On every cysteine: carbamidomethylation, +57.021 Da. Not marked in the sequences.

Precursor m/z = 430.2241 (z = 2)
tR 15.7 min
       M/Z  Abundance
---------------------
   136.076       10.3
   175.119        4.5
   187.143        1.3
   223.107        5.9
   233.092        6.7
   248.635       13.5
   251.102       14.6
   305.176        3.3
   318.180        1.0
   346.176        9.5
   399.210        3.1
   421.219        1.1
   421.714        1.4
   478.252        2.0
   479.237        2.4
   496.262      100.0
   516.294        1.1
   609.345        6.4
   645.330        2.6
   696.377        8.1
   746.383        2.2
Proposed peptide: YSIPSHR 0.99
Chemical formula: C38H58N12O11
Calculated monoisotopic mass: 858.4348 Da
Matched intensity: 96%
Bonds covered: 5 of 6
Observed mass: 858.434 Da
Peaks accounted for: 175.12 y1 | 399.21 y3 | 496.26 y4 | 248.64 y4²⁺ | 609.35 y5 | 305.18 y5²⁺ | 696.38 y6 | 251.10 b2 | 478.25 y4-H2O | 479.24 y4-NH3 | 233.09 b2-H2O | 346.18 b3-H2O | 223.11 a2 | 421.22 p-H2O²⁺ | 421.71 p-NH3²⁺ | 136.08 immonium Y

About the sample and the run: Fragmented using HCD. Source: synthetic peptides.